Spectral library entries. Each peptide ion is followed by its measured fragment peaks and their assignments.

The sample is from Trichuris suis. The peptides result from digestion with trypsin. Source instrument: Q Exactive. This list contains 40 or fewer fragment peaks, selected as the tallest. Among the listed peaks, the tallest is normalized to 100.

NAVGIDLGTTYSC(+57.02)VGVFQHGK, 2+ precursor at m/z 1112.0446
155.081	22.57%
158.093	32.87% = a2
159.092	57.25%
168.066	58.29%
175.119	35.21%
184.074	47.27%
186.091	46.93%
199.108	25.00%
204.087	89.29%
212.104	31.28%
240.135	25.83%
244.166	28.03%
285.157	74.73% = b3
286.139	26.37% = internal-GID
327.205	23.56%
341.146	33.57%
341.194	41.99% = y3
342.177	54.34% = b4
373.211	28.47% = internal-LGTT
375.208	59.13%
385.211	30.37% = internal-VGID
391.202	23.18%
413.163	26.73%
444.282	35.88%
518.234	25.74%
522.275	30.27%
541.261	46.23%
616.321	71.09% = y5
722.384	25.91% = b8-H2O
772.412	68.12% = y7
1031.506	27.54% = y9
1118.543	57.72% = y10
1190.595	20.59%
1281.602	48.67% = y11
1382.655	49.90% = y12
1483.710	31.49% = y13
1540.725	100.00% = y14
1653.807	37.99% = y15
1768.833	52.00% = y16
1938.948	34.22% = y18
Match probability: 0.99

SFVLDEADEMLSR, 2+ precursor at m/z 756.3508
110.072	11.97%
116.071	3.26%
120.081	23.93% = immonium F
129.102	13.34%
130.086	3.61%
136.076	18.26%
147.113	5.04%
159.091	7.11%
171.076	6.62%
175.119	14.97% = y1
185.165	13.46% = internal-VL-CO
201.123	4.43% = internal-LS
207.113	78.81% = a2
209.027	3.23%
213.160	6.41% = internal-VL
219.149	4.46% = internal-FV-CO
229.118	5.17% = internal-LD
235.108	100.00% = b2
242.113	6.35%
245.077	5.09% = internal-DE
247.144	4.11% = internal-FV
262.151	9.32% = y2
289.155	5.79%
328.186	6.49% = internal-VLD
334.176	35.67% = b3
375.239	4.90% = y3
506.275	13.81% = y4
617.309	4.30% = y5-H2O
635.318	32.25% = y5
678.390	3.68%
750.346	21.04% = y6
821.381	33.86% = y7
932.414	8.26% = y8-H2O
950.425	41.04% = y8
1047.443	3.22% = y9-H2O
1048.427	3.38% = y9-NH3
1065.452	75.73% = y9
1137.594	4.90%
1178.536	63.38% = y10
1277.602	17.52% = y11
Match probability: 0.90

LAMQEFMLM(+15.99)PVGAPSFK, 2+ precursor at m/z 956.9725
136.076	18.15%
138.055	13.24%
147.113	18.15% = y1
157.134	7.34% = a2
159.092	15.23%
175.119	7.28%
185.128	15.26% = b2
258.109	11.96% = internal-QE
258.145	8.33%
260.106	19.90% = internal-MQ
294.182	13.81% = y2
325.188	7.04% = internal-PVGA
332.162	8.25% = internal-PSF
375.205	17.55%
381.212	7.32% = y3
389.145	10.13%
405.178	9.80% = internal-QEF
452.215	15.49%
460.261	8.62% = y4-H2O
470.225	8.88%
478.266	100.00% = y4
519.187	9.01%
549.305	13.70% = y5
569.294	12.26%
606.325	44.56% = y6
802.446	97.12% = y8
885.487	21.97% = y9-CH4SO
921.421	19.27%
933.491	7.73%
934.458	7.42%
949.483	17.92% = y9
998.575	15.05%
1062.566	12.25% = y10
1129.608	12.32% = y11-CH4SO
1193.603	9.33% = y11
1231.557	7.51%
1276.674	12.47% = y12-CH4SO
1340.686	9.86% = y12
1344.637	7.01%
1405.709	10.47%
Match probability: 0.98